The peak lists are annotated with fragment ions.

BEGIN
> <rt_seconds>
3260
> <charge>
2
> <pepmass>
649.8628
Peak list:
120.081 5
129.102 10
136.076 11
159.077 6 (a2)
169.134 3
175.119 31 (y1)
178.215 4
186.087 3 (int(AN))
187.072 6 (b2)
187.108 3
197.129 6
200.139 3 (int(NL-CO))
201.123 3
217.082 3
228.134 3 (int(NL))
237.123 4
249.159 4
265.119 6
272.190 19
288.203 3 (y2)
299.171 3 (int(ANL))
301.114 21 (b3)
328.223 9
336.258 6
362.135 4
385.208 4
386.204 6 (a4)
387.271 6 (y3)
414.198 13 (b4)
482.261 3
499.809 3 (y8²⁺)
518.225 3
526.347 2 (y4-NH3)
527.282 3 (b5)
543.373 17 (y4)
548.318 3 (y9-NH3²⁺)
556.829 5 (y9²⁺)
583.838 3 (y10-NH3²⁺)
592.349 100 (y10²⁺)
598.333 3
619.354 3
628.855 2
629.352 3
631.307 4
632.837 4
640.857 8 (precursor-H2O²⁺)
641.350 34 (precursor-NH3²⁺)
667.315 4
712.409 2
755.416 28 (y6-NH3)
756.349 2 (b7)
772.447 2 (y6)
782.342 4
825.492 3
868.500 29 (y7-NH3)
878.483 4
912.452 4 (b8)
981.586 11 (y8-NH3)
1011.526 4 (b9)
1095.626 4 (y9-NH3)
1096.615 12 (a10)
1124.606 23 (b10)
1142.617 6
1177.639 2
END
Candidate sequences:
  DANLLNDRVLR	0.99
PTMs: none; Formula: C54H95N19O18; Mass error: +0.6 ppm; Backbone bonds with an ion: 9 of 10; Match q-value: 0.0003; Protein's organism: Homo sapiens; Residues whose order the peaks leave open: N6-D7

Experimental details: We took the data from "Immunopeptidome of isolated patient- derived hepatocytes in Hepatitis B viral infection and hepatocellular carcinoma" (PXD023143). Organism(s): Homo sapiens. Experimental condition: extract: HLA-I bound peptides (immunoprecipitation). No enzymatic digestion preceded the measurement of these peptides. Instrument: Orbitrap Fusion Lumos (fragmentation by HCD).